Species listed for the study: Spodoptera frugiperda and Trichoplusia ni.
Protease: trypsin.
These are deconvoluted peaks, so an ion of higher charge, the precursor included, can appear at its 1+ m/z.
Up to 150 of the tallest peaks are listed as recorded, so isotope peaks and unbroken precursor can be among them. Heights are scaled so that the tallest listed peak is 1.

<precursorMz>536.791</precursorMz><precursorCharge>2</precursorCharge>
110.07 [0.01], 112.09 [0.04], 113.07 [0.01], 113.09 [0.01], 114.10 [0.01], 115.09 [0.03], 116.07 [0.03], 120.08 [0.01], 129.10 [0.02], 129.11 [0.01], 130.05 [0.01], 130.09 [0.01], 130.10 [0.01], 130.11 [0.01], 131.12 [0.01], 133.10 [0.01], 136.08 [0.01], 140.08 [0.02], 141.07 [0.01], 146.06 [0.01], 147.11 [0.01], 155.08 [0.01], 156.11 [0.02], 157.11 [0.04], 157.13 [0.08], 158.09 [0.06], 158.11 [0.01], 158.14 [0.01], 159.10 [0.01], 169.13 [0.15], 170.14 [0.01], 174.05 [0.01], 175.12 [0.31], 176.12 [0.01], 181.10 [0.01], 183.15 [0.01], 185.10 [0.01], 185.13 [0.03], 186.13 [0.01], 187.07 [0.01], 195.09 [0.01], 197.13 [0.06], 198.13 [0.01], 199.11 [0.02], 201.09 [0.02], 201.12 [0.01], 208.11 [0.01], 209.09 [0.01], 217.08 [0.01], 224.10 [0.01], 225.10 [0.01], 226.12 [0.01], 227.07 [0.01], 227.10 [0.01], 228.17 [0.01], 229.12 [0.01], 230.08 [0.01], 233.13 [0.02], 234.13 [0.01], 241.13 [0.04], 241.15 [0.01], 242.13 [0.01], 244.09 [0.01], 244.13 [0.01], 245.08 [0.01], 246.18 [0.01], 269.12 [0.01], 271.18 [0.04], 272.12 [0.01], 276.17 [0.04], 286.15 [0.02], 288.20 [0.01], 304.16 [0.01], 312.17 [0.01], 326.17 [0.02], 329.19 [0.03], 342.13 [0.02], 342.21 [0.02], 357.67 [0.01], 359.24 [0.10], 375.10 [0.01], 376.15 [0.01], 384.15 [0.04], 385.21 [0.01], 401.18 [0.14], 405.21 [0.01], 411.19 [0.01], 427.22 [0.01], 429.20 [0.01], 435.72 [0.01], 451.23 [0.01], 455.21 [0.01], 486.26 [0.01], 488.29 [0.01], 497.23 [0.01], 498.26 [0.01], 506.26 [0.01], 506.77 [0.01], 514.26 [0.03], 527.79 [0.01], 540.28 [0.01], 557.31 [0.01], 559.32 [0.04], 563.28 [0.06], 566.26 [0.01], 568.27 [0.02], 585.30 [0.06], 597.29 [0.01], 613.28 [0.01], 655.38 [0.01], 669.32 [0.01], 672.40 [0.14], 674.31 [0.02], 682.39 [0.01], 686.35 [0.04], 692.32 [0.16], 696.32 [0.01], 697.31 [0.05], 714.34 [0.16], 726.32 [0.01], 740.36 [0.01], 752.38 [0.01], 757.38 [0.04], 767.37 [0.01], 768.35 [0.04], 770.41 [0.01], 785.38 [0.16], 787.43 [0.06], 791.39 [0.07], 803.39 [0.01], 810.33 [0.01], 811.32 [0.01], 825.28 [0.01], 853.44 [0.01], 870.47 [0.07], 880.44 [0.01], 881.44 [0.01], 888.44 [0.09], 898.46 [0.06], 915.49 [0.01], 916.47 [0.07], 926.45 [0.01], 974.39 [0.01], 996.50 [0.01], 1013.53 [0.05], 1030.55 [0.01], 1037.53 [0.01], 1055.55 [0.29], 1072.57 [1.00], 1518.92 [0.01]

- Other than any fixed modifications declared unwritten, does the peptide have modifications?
  Negative.

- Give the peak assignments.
  175.12 y1, 288.20 y2, 359.24 y3, 488.29 y4, 559.32 y5, 672.40 y6, 787.43 y7, 916.47 y8, 286.15 b2, 401.18 b3, 514.26 b4, 585.30 b5, 714.34 b6, 357.67 b6^2, 785.38 b7, 898.46 b8, 157.11 y1-18, 158.09 y1-17, 271.18 y2-17, 342.21 y3-17, 655.38 y6-17, 770.41 y7-17, 269.12 b2-17, 384.15 b3-17, 497.23 b4-17, 568.27 b5-17, 697.31 b6-17, 767.37 b7-18, 768.35 b7-17, 880.44 b8-18, 881.44 b8-17, 129.11 a1, 486.26 a4, 557.31 a5, 686.35 a6, 757.38 a7, 870.47 a8, 527.79 parent-18^2, 1072.57 parent, 272.12 int(AEA), 385.21 int(IAEA), 429.20 int(EDIA), 112.09 Imm-R-17, 113.09 Imm-R-17 13C, 158.11 y1-18 13C, 159.10 y1-17 13C, 176.12 y1 13C

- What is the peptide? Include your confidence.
  REDIAEAIR (confidence 99%)